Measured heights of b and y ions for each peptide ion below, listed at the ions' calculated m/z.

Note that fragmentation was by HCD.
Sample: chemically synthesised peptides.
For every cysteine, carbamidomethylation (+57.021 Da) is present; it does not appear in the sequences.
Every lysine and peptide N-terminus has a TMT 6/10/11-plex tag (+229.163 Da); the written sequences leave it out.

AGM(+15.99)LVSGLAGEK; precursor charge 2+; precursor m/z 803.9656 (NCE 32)
moz: 301.207 rel: 50 ann: b1+
moz: 358.229 rel: 20 ann: b2+
moz: 376.276 rel: 90 ann: y1+
moz: 505.264 rel: 20 ann: b3+
moz: 562.340 rel: 60 ann: y3+
moz: 618.348 rel: 30 ann: b4+
moz: 633.377 rel: 60 ann: y4+
moz: 717.417 rel: 40 ann: b5+
moz: 746.461 rel: 20 ann: y5+
moz: 803.482 rel: 799 ann: y6+
moz: 804.449 rel: 999 ann: b6+
moz: 890.514 rel: 120 ann: y7+
moz: 974.554 rel: 20 ann: b8+
moz: 989.583 rel: 50 ann: y8+
moz: 1045.591 rel: 10 ann: b9+
moz: 1102.667 rel: 30 ann: y9+
moz: 1231.655 rel: 20 ann: b11+
moz: 1306.724 rel: 10 ann: y11+

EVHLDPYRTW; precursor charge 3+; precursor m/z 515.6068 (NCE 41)
moz: 205.097 rel: 20 ann: y1+
moz: 298.174 rel: 160 ann: b3++
moz: 306.145 rel: 40 ann: y2+
moz: 359.213 rel: 669 ann: b1+
moz: 361.685 rel: 30 ann: y5++
moz: 412.229 rel: 120 ann: b5++
moz: 458.281 rel: 999 ann: b2+
moz: 462.246 rel: 50 ann: y3+
moz: 595.340 rel: 320 ann: b3+
moz: 625.309 rel: 110 ann: y4+
moz: 722.362 rel: 819 ann: y5+
moz: 823.451 rel: 40 ann: b5+
moz: 837.389 rel: 50 ann: y6+
moz: 950.473 rel: 30 ann: y7+

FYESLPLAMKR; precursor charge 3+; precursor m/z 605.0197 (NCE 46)
moz: 175.119 rel: 410 ann: y1+
moz: 266.692 rel: 20 ann: y2++
moz: 377.239 rel: 519 ann: b1+
moz: 472.799 rel: 210 ann: y6++
moz: 529.341 rel: 40 ann: y7++
moz: 532.377 rel: 60 ann: y2+
moz: 540.302 rel: 519 ann: b2+
moz: 572.857 rel: 30 ann: y8++
moz: 637.379 rel: 40 ann: y9++
moz: 663.417 rel: 60 ann: y3+
moz: 669.345 rel: 969 ann: b3+
moz: 718.910 rel: 50 ann: y10++
moz: 734.454 rel: 160 ann: y4+
moz: 756.377 rel: 999 ann: b4+
moz: 847.539 rel: 120 ann: y5+
moz: 869.461 rel: 330 ann: b5+
moz: 944.591 rel: 649 ann: y6+
moz: 966.513 rel: 30 ann: b6+
moz: 1057.675 rel: 50 ann: y7+
moz: 1079.597 rel: 40 ann: b7+
moz: 1144.707 rel: 170 ann: y8+
moz: 1150.635 rel: 20 ann: b8+
moz: 1273.750 rel: 70 ann: y9+
moz: 1436.813 rel: 50 ann: y10+

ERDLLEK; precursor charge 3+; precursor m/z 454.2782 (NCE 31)
moz: 258.161 rel: 50 ann: b2++
moz: 315.674 rel: 959 ann: b3++
moz: 359.213 rel: 50 ann: b1+
moz: 372.216 rel: 110 ann: b4++
moz: 376.276 rel: 729 ann: y1+
moz: 428.758 rel: 70 ann: b5++
moz: 493.279 rel: 180 ann: b6++
moz: 505.318 rel: 999 ann: y2+
moz: 618.402 rel: 410 ann: y3+
moz: 731.486 rel: 320 ann: y4+
moz: 846.513 rel: 40 ann: y5+
moz: 985.552 rel: 40 ann: b6+

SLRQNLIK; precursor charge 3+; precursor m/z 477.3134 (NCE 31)
moz: 245.184 rel: 20 ann: y2++
moz: 293.697 rel: 280 ann: b3++
moz: 317.202 rel: 60 ann: b1+
moz: 357.727 rel: 70 ann: b4++
moz: 376.276 rel: 999 ann: y1+
moz: 414.748 rel: 170 ann: b5++
moz: 422.776 rel: 20 ann: y5++
moz: 430.286 rel: 140 ann: b2+
moz: 471.290 rel: 290 ann: b6++
moz: 489.360 rel: 839 ann: y2+
moz: 500.827 rel: 30 ann: y6++
moz: 527.832 rel: 210 ann: b7++
moz: 557.369 rel: 70 ann: y7++
moz: 586.387 rel: 60 ann: b3+
moz: 602.444 rel: 170 ann: y3+
moz: 716.487 rel: 120 ann: y4+
moz: 844.545 rel: 110 ann: y5+
moz: 941.573 rel: 30 ann: b6+
moz: 1054.657 rel: 30 ann: b7+

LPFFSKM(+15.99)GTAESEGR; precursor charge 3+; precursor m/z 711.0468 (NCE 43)
moz: 175.119 rel: 220 ann: y1+
moz: 232.140 rel: 509 ann: y2+
moz: 343.254 rel: 999 ann: b1+
moz: 361.183 rel: 60 ann: y3+
moz: 440.307 rel: 40 ann: b2+
moz: 448.215 rel: 270 ann: y4+
moz: 577.258 rel: 40 ann: y5+
moz: 587.375 rel: 100 ann: b3+
moz: 589.871 rel: 70 ann: b6++
moz: 648.295 rel: 140 ann: y6+
moz: 734.444 rel: 50 ann: b4+
moz: 749.342 rel: 40 ann: y7+
moz: 806.364 rel: 160 ann: y8+
moz: 821.476 rel: 30 ann: b5+
moz: 894.943 rel: 20 ann: y14++

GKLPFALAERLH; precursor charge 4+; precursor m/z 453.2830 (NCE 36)
moz: 156.077 rel: 110 ann: y1+
moz: 269.161 rel: 20 ann: y2+
moz: 313.174 rel: 50 ann: y5++
moz: 322.728 rel: 170 ann: b2++
moz: 369.716 rel: 50 ann: y6++
moz: 379.270 rel: 999 ann: b3++
moz: 425.262 rel: 50 ann: y3+
moz: 427.797 rel: 30 ann: b4++
moz: 501.331 rel: 769 ann: b5++
moz: 514.657 rel: 110 ann: b10+++
moz: 536.850 rel: 569 ann: b6++
moz: 552.352 rel: 10 ann: b11+++
moz: 554.305 rel: 150 ann: y4+
moz: 593.392 rel: 60 ann: b7++
moz: 625.342 rel: 450 ann: y5+
moz: 628.910 rel: 20 ann: b8++
moz: 693.431 rel: 20 ann: b9++
moz: 738.426 rel: 170 ann: y6+
moz: 809.463 rel: 90 ann: y7+
moz: 956.531 rel: 20 ann: y8+

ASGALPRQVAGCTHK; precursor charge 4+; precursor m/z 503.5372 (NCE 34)
moz: 257.171 rel: 687 ann: y2++
moz: 301.207 rel: 21 ann: b1+
moz: 307.695 rel: 229 ann: y3++
moz: 376.276 rel: 999 ann: y1+
moz: 387.710 rel: 62 ann: y4++
moz: 416.221 rel: 83 ann: y5++
moz: 441.772 rel: 83 ann: b7++
moz: 445.261 rel: 62 ann: b3+
moz: 451.739 rel: 62 ann: y6++
moz: 461.589 rel: 21 ann: y10+++
moz: 501.274 rel: 42 ann: y7++
moz: 505.801 rel: 166 ann: b8++
moz: 513.335 rel: 603 ann: y2+
moz: 516.298 rel: 395 ann: b4+
moz: 545.958 rel: 104 ann: b14+++
moz: 555.335 rel: 187 ann: b9++
moz: 565.303 rel: 21 ann: y8++
moz: 570.981 rel: 62 ann: y14+++
moz: 590.854 rel: 229 ann: b10++
moz: 614.382 rel: 104 ann: y3+
moz: 619.364 rel: 666 ann: b11++
moz: 629.382 rel: 146 ann: b5+
moz: 691.880 rel: 83 ann: y10++
moz: 699.380 rel: 395 ann: b12++
moz: 749.904 rel: 333 ann: b13++
moz: 831.434 rel: 21 ann: y5+
moz: 855.967 rel: 42 ann: y14++

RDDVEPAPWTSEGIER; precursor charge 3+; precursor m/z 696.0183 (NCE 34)
moz: 175.119 rel: 179 ann: y1+
moz: 251.153 rel: 90 ann: b2++
moz: 304.162 rel: 38 ann: y2+
moz: 308.666 rel: 935 ann: b3++
moz: 358.200 rel: 128 ann: b4++
moz: 386.271 rel: 26 ann: b1+
moz: 417.246 rel: 13 ann: y3+
moz: 422.722 rel: 999 ann: b5++
moz: 471.248 rel: 935 ann: b6++
moz: 474.267 rel: 256 ann: y4+
moz: 489.238 rel: 13 ann: y8++
moz: 501.298 rel: 26 ann: b2+
moz: 506.767 rel: 935 ann: b7++
moz: 537.764 rel: 461 ann: y9++
moz: 555.293 rel: 205 ann: b8++
moz: 573.283 rel: 26 ann: y10++
moz: 603.310 rel: 77 ann: y5+
moz: 616.325 rel: 115 ann: b3+
moz: 621.809 rel: 26 ann: y11++
moz: 648.333 rel: 102 ann: b9++
moz: 690.342 rel: 384 ann: y6+
moz: 698.857 rel: 51 ann: b10++
moz: 715.394 rel: 51 ann: b4+
moz: 742.373 rel: 13 ann: b11++
moz: 791.389 rel: 474 ann: y7+
moz: 806.894 rel: 26 ann: b12++
moz: 835.405 rel: 38 ann: b13++
moz: 844.436 rel: 218 ann: b5+
moz: 941.489 rel: 26 ann: b6+
moz: 956.468 rel: 13 ann: b15++
moz: 977.469 rel: 205 ann: y8+
moz: 1012.526 rel: 230 ann: b7+
moz: 1074.521 rel: 359 ann: y9+
moz: 1145.559 rel: 38 ann: y10+
moz: 1242.611 rel: 90 ann: y11+

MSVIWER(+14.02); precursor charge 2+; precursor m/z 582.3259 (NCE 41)
moz: 189.135 rel: 999 ann: y1+
moz: 318.177 rel: 40 ann: y2+
moz: 361.211 rel: 160 ann: b1+
moz: 448.243 rel: 330 ann: b2+
moz: 504.257 rel: 50 ann: y3+
moz: 547.311 rel: 509 ann: b3+
moz: 617.341 rel: 30 ann: y4+
moz: 660.395 rel: 270 ann: b4+
moz: 716.409 rel: 10 ann: y5+
moz: 803.441 rel: 70 ann: y6+
moz: 846.474 rel: 20 ann: b5+

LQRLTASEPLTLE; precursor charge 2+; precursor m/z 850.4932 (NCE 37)
moz: 148.060 rel: 100 ann: y1+
moz: 261.145 rel: 150 ann: y2+
moz: 343.254 rel: 70 ann: b1+
moz: 362.192 rel: 30 ann: y3+
moz: 456.795 rel: 30 ann: b6++
moz: 471.313 rel: 30 ann: b2+
moz: 500.311 rel: 130 ann: b7++
moz: 564.832 rel: 699 ann: b8++
moz: 572.329 rel: 70 ann: y5+
moz: 613.359 rel: 999 ann: b9++
moz: 627.414 rel: 40 ann: b3+
moz: 669.901 rel: 539 ann: b10++
moz: 720.425 rel: 340 ann: b11++
moz: 740.498 rel: 10 ann: b4+
moz: 776.967 rel: 60 ann: b12++
moz: 912.583 rel: 40 ann: b6+
moz: 999.615 rel: 70 ann: b7+
moz: 1128.657 rel: 370 ann: b8+
moz: 1225.710 rel: 20 ann: b9+
moz: 1338.794 rel: 70 ann: b10+
moz: 1357.732 rel: 20 ann: y12+
moz: 1439.842 rel: 30 ann: b11+